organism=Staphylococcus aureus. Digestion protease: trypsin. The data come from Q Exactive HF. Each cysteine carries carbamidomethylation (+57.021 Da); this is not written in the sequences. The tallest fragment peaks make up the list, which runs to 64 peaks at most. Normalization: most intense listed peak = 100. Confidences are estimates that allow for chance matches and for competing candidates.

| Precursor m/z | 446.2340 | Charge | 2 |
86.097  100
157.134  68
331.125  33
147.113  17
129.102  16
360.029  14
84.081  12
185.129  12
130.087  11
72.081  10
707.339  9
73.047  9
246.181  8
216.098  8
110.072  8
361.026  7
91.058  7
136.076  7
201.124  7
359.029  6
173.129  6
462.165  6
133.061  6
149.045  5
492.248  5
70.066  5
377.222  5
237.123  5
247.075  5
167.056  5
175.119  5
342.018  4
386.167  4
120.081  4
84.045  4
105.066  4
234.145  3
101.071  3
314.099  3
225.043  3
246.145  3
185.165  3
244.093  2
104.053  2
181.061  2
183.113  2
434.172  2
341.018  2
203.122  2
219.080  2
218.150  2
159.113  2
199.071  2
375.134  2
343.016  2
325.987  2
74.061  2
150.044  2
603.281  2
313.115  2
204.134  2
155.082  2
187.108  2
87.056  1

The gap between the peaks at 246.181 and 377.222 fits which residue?
Measured gap 131.041 versus residue mass 131.040: a match to methionine (M).

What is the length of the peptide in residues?
8 residues in total.

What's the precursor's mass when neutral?
Taking the proton mass 1.00728 off the m/z and then multiplying by 2 gives 890.453 Da.

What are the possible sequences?
ALSQDMVK (0.98)

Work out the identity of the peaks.
147.113: y_1
246.181: y_2
377.222: y_3
492.248: y_4
707.339: y_6
185.129: b_2
129.102: y_1-H2O
130.087: y_1-NH3
603.281: y_5-NH3
157.134: a_2
173.129: internal LS-CO
183.113: internal LS-H2O
201.124: internal LS
216.098: internal SQ
219.080: internal DM-CO
244.093: internal QD
247.075: internal DM
313.115: internal SQD-H2O
331.125: internal SQD
375.134: internal QDM
462.165: internal SQDM
72.081: immonium V
84.045: immonium Q-NH3
84.081: immonium K-NH3
86.097: immonium L/I
101.071: immonium Q
104.053: immonium M

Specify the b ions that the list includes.
b2.